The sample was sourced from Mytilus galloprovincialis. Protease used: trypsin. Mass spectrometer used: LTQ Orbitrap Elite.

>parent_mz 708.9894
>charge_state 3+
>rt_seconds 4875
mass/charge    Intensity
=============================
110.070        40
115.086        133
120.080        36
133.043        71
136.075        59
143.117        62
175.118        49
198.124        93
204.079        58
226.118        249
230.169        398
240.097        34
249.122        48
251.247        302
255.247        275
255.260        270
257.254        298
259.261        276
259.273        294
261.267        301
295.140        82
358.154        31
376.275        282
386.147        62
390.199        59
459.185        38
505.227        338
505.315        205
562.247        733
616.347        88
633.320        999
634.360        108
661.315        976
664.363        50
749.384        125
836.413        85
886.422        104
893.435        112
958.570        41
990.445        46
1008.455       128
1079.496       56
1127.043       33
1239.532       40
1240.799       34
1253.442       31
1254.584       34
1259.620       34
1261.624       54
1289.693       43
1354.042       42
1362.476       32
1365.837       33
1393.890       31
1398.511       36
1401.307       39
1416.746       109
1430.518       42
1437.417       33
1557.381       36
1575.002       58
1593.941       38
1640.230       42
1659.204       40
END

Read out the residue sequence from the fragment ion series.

At charge 3+, a precursor m/z of 708.9894 gives a neutral mass of 2123.946 Da.

The y ladder begins at 19.018 (water plus a proton) and is read from the C-terminus:
y1 376.275: +357.257 = K(+229.16)
y2 505.315: +129.040 = E
y3 634.360: +129.045 = E
y4 749.384: +115.024 = D
y5 836.413: +87.029 = S
y6 893.435: +57.022 = G
y7 1008.455: +115.020 = D
y8 1079.496: +71.041 = A
y9 1239.532: +160.036 = C(+57.02)
Final y -> MH+: 885.42 = unidentified residues

b ions, from the N-terminus, starting at a proton (1.007):
b1 390.199: +389.192 = C(+57.02) with the terminal +229.16
b2 505.227: +115.028 = D
b3 562.247: +57.020 = G
b4 661.315: +99.068 = V
b6 886.422: +225.107 = maybe P + Q; order not shown

Together the steps give [TMT6plex]-C[Carbamidomethyl]DGV[225.107]C[Carbamidomethyl]ADGSDEEK[TMT6plex], with each open stretch written as its mass.

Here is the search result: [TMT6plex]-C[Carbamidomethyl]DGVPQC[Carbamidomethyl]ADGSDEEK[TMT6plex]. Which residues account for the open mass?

Gap 225.107 -> PQ (225.111)
Its calculated mass is 2123.951 Da, and the precursor gives 2123.946.

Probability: 99%
Annotation:
376.275: y1
505.315: y2
634.360: y3
749.384: y4
836.413: y5
893.435: y6
1008.455: y7
1079.496: y8
1239.532: y9
390.199: b1
505.227: b2
562.247: b3
661.315: b4
886.422: b6
616.347: y3-H2O
990.445: y7-H2O
633.320: a4
386.147: internal-PQC[Carbamidomethyl]
133.043: imm. C(cam)
230.169: tag ion